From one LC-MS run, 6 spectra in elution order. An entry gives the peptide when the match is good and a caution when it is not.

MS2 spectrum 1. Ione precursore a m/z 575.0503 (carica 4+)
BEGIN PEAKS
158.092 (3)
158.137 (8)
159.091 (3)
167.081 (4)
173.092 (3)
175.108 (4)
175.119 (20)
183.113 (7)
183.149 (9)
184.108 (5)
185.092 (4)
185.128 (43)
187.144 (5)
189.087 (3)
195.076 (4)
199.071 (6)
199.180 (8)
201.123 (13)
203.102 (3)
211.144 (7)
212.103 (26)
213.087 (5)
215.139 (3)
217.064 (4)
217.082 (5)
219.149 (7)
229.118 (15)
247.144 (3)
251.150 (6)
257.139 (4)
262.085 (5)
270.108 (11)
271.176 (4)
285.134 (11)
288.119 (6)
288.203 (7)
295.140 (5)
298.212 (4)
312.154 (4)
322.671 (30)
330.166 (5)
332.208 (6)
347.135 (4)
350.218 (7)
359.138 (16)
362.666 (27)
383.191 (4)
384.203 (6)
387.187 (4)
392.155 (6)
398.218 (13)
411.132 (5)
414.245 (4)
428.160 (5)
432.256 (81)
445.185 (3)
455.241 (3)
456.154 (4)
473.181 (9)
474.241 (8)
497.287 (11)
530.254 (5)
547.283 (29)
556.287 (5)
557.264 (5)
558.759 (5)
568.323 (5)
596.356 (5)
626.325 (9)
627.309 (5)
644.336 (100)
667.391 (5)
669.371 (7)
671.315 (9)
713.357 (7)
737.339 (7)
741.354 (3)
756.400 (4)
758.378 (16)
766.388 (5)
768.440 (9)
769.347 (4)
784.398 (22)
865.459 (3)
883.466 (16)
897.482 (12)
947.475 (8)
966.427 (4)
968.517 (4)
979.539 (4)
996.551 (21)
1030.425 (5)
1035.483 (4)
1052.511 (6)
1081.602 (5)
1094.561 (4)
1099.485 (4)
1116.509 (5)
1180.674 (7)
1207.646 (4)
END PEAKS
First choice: ALLDTAVFHIVPNM[Oxidation]NPDGSIR picked at isotope +1
Conf.: 0.98
Calculated mass: 2295.1682 Da
Backbone bonds with an ion: 11 of 20
From protein: Zinc carboxypeptidase (VSAL_II0079, B6EQ65)
Fragment annotation: 644.336 = y6, 432.256 = y4, 185.128 = b2, 322.671 = y6^2, 547.283 = y5, 212.103 = int PN, 175.119 = y1, 758.378 = y7, 359.138 = int PNM[Oxidation], 229.118 = int LD, 398.218 = int FHI, 201.123 = int SI, 270.108 = int PDG, 285.134 = int FH, 497.287 = int VFHI, 473.181 = int PNM[Oxidation]N, 626.325 = y6-H2O, 350.218 = int HIV, 288.203 = y2, 219.149 = int VF-CO, 183.113 = int SI-H2O, 1180.674 = b11, 288.119 = int DTA, 1052.511 = y10-CH4SO, 384.203 = int VFH, 199.071 = int DT-H2O, 251.150 = int HI, 213.087 = int PD, 262.085 = int NM[Oxidation], 217.082 = int DT, 330.166 = int LDT, 1081.602 = b10, 1116.509 = y10, 530.254 = y5-NH3, 627.309 = y6-NH3, 184.108 = int PN-CO, 558.759 = y10^2, 387.187 = int DTAV, 185.092 = int PD-CO, 414.245 = y4-H2O, 968.517 = b9, 1099.485 = y10-NH3, 312.154 = int LDT-H2O, 257.139 = int FH-CO, 298.212 = b3, 271.176 = y2-NH3, 455.241 = int AVFH, 158.092 = y1-NH3, 741.354 = y7-NH3, 247.144 = int VF, 189.087 = int DT-CO, 173.092 = int TA

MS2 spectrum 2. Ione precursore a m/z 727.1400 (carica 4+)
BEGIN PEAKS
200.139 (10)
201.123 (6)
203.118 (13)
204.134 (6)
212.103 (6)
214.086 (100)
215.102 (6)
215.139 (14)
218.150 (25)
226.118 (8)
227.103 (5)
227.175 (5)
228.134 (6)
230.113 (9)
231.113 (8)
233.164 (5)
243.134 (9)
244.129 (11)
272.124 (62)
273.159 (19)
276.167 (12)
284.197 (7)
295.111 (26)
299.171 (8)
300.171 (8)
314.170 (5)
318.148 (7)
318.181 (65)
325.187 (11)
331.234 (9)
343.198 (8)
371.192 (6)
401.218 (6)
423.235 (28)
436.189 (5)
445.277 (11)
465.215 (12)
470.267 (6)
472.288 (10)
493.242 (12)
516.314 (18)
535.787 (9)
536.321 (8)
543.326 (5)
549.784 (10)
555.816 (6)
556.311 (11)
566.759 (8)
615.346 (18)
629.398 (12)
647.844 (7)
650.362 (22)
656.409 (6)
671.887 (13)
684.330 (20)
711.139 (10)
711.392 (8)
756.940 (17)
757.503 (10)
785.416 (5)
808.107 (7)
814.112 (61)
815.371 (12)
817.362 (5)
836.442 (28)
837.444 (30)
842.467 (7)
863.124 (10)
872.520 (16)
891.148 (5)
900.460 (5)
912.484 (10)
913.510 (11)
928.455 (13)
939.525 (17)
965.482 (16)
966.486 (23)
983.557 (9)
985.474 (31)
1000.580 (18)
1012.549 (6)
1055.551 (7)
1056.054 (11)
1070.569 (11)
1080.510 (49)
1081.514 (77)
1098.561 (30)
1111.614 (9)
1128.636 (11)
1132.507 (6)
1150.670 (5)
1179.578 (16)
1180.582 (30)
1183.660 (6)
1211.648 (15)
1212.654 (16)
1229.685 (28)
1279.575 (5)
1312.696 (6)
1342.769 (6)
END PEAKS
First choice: GLFM[Oxidation]PVDRTDMLGLLTQQDKLANLAK picked at isotope +1
Conf.: 0.75
Other candidates: GLFMPVDRTDM[Oxidation]LGLLTQQDKLANLAK picked at isotope +1 (confidence 0.20)
The fragments leave the site open.
From protein: Phosphate transport regulator (VSAL_I2681, B6EM02)
Fragment annotation, assuming the first: 318.181 = b3, 814.112 = y22^3, 1229.685 = y11, 218.150 = y2, 684.330 = int PVDRTD, 615.346 = y11^2, 1000.580 = y9, 516.314 = y5, 756.940 = y14^2, 1212.654 = y11-NH3, 872.520 = y8, 671.887 = y12^2, 629.398 = y6, 465.215 = b4, 1128.636 = y10, 445.277 = y4, 556.311 = y10-NH3^2, 325.187 = int LTQ-H2O, 863.124 = y23^3, 200.139 = y2-H2O, 331.234 = y3, 1111.614 = y10-NH3, 983.557 = y9-NH3, 343.198 = int LTQ, 299.171 = int LAN, 300.171 = b3-H2O, 284.197 = int LGL, 555.816 = y10-H2O^2, 201.123 = y2-NH3, 1342.769 = y12, 401.218 = b4-CH4SO, 1279.575 = b11

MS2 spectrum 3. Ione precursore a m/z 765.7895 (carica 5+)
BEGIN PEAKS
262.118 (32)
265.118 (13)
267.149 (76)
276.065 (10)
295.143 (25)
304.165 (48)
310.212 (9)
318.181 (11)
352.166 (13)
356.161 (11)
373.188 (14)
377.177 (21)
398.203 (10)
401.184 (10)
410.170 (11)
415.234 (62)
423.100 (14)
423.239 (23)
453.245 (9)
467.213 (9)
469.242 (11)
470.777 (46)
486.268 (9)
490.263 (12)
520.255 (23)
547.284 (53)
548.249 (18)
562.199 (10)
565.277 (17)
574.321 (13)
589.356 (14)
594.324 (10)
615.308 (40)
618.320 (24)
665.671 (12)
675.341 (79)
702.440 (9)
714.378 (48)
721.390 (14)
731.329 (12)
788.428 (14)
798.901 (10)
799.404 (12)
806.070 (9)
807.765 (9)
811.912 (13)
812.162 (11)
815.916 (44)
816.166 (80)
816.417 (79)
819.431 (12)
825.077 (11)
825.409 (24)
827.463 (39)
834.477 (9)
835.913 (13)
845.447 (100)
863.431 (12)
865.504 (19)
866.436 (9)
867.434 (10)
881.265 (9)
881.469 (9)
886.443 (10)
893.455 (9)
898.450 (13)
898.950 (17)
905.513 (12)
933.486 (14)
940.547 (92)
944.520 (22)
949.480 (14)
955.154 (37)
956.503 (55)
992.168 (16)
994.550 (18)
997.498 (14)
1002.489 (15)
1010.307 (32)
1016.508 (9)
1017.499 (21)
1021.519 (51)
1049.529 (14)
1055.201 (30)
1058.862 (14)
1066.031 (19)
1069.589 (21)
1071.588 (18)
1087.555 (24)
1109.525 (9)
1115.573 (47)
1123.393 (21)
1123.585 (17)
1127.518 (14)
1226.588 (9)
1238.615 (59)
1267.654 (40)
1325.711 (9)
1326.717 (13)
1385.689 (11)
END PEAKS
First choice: VGFFNPTAQGQEEGLRLDLDRVN[Deamidated]HWVGLGAGLSDR
Conf.: 0.90
Calculated mass: 3823.9030 Da
Backbone bonds with an ion: 17 of 34
From protein: Small ribosomal subunit protein bS16 (rpsP, B6EGB9)
Fragment annotation: 845.447 = y9, 675.341 = y7, 547.284 = y5, 1021.519 = y28^3, 304.165 = b3, 1267.654 = y12, 955.154 = y26^3, 1055.201 = y29^3, 1087.555 = y30^3, 618.320 = y6, 944.520 = y10, 377.177 = y3, 548.249 = b5-NH3, 565.277 = b5, 788.428 = y8, 933.486 = y17^2, 352.166 = int GFF, 819.431 = y15^2, 490.263 = y4, 398.203 = int PTAQ, 893.455 = y24^3

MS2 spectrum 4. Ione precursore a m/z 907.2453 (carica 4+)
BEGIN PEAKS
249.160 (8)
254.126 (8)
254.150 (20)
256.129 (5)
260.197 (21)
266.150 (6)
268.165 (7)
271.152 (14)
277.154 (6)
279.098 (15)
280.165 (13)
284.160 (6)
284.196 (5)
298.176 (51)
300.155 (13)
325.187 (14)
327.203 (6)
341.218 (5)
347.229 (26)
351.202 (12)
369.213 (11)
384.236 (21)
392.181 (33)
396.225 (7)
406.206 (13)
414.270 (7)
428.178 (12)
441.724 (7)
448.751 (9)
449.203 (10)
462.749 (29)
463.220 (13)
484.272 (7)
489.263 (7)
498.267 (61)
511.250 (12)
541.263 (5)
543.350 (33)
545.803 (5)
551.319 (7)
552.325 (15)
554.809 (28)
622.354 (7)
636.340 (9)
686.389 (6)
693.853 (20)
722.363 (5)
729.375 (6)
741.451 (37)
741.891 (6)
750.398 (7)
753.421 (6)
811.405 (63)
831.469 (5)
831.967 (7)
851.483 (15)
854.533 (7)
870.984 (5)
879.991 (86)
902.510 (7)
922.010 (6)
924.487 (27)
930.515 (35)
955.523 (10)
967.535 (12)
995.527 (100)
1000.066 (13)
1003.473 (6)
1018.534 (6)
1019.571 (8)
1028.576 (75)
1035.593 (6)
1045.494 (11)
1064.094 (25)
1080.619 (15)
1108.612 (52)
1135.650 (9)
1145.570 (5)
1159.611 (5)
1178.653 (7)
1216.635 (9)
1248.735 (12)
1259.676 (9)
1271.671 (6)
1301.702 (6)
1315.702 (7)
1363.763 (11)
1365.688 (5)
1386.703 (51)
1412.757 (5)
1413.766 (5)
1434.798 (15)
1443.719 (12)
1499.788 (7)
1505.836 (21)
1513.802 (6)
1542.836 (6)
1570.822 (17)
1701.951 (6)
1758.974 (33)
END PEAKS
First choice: NRLPAGSDLALYDIAPVTPGVAADLSH[Carbamidomethyl]IPTPVSIK
Conf.: 0.75
Fragment annotation: 995.527 = b10, 879.991 = y17^2, 1028.576 = y20^2, 811.405 = b8, 498.267 = b10^2, 1108.612 = b11, 298.176 = int PVT, 1386.703 = b13, 741.451 = y7, 930.515 = y18^2, 1758.974 = y17, 392.181 = int LYD, 543.350 = y5, 462.749 = b9^2, 554.809 = b11^2, 924.487 = b9, 347.229 = y3, 1064.094 = y21^2, 384.236 = b3, 260.197 = y2, 1505.836 = y14, 693.853 = b13^2, 254.150 = int PGV, 1570.822 = b15, 1080.619 = a11, 1434.798 = y13, 279.098 = int YD, 552.325 = b5, 271.152 = b2, 325.187 = int PGVA, 280.165 = int PVT-H2O, 300.155 = int DLA, 406.206 = b8^2, 463.220 = int ALYD, 967.535 = a10, 428.178 = int PAGSD, 511.250 = int PGVAAD, 1248.735 = y11, 369.213 = int APVT, 1363.763 = y12, 636.340 = b12^2, 1259.676 = y24^2, 1135.650 = y10, 254.126 = b2-NH3, 1019.571 = y20-H2O^2, 249.160 = int LY-CO, 831.967 = y16^2+i, 854.533 = y8, 551.319 = int PVTPGV, 750.398 = b14^2, 489.263 = b10-H2O^2, 268.165 = int APV, 1499.788 = b14, 396.225 = int PGVAA, 284.160 = int PVS, 753.421 = y14^2, 1542.836 = a15, 277.154 = int LY, 1271.671 = b12, 266.150 = int PVS-H2O, 922.010 = y18-NH3^2, 831.469 = y16^2, 870.984 = y17-H2O^2, 256.129 = int TPG, 541.263 = int PAGSDL, 545.803 = b11-H2O^2

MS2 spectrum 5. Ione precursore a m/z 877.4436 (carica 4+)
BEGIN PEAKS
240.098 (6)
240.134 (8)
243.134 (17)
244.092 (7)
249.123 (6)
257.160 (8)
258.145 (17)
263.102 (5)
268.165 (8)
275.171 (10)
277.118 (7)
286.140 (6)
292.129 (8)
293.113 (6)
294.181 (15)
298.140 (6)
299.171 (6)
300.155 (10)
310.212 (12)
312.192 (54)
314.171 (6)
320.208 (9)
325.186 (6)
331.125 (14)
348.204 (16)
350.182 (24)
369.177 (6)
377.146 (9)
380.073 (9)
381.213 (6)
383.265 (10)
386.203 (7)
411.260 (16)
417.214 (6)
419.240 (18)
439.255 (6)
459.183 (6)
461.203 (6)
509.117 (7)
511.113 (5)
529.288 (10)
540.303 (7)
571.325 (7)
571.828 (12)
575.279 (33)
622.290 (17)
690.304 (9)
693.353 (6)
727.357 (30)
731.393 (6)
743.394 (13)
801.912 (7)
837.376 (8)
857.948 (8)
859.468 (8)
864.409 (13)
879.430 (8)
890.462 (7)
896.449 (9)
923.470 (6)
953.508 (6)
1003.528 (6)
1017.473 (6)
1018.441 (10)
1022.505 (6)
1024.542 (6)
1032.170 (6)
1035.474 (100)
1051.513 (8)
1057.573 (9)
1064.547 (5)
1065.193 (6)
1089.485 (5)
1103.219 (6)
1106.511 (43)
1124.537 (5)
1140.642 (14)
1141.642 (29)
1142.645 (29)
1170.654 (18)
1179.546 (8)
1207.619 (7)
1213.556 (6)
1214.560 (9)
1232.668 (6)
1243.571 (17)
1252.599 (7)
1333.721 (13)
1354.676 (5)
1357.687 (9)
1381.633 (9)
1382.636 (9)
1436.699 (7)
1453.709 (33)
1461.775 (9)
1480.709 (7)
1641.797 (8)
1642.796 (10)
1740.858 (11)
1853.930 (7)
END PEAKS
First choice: TPLVEFVRDIYQTNDFIPLHAPTFDGNEQK picked at isotope +2
Conf.: 0.99
Calculated mass: 3503.7361 Da
Backbone bonds with an ion: 16 of 29
From protein: DegT/DnrJ/EryC1/StrS aminotransferase (VSAL_I0171, B6EPC8)
Fragment annotation: 1035.474 = y9, 312.192 = b3, 1106.511 = y10, 575.279 = y5, 1453.709 = y13, 727.357 = y13^2, 419.240 = int PLHA, 1170.654 = b10, 258.145 = y2-NH3, 622.290 = y11^2, 1243.571 = y11, 411.260 = b4, 348.204 = int PLH, 294.181 = b3-H2O, 331.125 = int TND, 1333.721 = b11, 310.212 = int PLV, 383.265 = a4, 275.171 = y2, 529.288 = b9^2, 1018.441 = y9-NH3, 1461.775 = b12, 377.146 = int NDF, 896.449 = b15^2, 690.304 = y6, 1057.573 = b9, 257.160 = y2-H2O, 837.376 = y7, 292.129 = int YQ, 540.303 = b5, 277.118 = int EF, 244.092 = int NE, 386.203 = y3-H2O, 461.203 = y8-NH3^2, 459.183 = int QTND, 417.214 = int APTF, 249.123 = int TF, 1017.473 = y9-H2O, 731.393 = b12^2, 1065.193 = y27^3, 439.255 = int PLVE, 1032.170 = y26^3, 263.102 = int DF, 1089.485 = y10-NH3

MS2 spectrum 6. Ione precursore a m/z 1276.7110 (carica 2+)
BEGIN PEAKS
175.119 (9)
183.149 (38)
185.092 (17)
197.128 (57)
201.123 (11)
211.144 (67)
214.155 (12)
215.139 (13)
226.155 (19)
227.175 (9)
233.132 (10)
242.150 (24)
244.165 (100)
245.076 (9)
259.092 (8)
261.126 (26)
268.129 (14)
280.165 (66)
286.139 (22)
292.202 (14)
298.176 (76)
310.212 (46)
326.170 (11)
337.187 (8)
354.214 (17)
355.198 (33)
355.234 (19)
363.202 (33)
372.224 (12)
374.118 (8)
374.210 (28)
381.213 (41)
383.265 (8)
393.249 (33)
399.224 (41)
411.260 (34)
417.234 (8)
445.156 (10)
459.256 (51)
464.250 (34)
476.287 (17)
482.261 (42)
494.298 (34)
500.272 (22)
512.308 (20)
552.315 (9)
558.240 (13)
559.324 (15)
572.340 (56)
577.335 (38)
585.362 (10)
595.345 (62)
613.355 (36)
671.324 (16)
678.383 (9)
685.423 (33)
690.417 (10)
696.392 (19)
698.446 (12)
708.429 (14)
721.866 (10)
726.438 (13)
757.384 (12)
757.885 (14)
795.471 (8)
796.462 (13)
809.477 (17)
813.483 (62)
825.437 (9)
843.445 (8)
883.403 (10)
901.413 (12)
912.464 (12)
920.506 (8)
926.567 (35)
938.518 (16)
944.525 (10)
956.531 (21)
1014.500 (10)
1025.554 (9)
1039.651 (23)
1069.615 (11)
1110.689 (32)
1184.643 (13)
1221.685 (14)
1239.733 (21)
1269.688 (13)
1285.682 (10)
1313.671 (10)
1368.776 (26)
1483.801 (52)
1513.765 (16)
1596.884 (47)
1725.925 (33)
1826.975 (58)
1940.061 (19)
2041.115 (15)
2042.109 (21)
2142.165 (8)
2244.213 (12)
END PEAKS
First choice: no peptide assigned

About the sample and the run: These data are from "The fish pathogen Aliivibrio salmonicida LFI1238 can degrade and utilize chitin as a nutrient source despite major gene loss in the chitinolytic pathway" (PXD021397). Sample: Aliivibrio salmonicida LFI1238. Conditions of this sample: strain: LFI1238; medium: minimal medium with 1% beta-chitin as sole carbon source; time: mid-exponential phase. For digestion, trypsin was used. Measured on Q Exactive (HCD).